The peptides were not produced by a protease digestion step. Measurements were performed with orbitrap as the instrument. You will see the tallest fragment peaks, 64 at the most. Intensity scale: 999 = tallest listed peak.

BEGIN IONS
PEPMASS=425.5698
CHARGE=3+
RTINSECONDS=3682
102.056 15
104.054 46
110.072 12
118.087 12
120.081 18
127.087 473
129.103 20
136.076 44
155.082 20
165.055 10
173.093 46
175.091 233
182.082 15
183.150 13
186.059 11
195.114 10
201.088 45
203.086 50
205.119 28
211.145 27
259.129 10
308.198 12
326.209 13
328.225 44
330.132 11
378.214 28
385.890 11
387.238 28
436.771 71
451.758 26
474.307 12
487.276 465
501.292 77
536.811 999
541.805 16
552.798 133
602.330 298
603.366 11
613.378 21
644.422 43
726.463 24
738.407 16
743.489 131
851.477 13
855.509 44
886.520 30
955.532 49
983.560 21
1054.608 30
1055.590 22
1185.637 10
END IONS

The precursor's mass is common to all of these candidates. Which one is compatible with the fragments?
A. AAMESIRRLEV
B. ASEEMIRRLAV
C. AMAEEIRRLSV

C
Matched b and y fragment ions: 4 for A, 2 for B and 9 for C.

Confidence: high, 99%
Labelled peaks:
y1: 118.087
y2: 205.119
y4: 474.307
y6: 743.489
y7++: 436.771
y8++: 501.292
y9++: 536.811
y10++: 602.330
b2: 203.086
y5-NH3: 613.378
y6-NH3: 726.463
y7-NH3: 855.509
y8-H2O: 983.560
y9-H2O: 1054.608
y9-NH3: 1055.590
y10-H2O: 1185.637
a2: 175.091
int AE-CO: 173.093
int AE: 201.088
int AEE: 330.132
E immonium: 102.056
M immonium: 104.054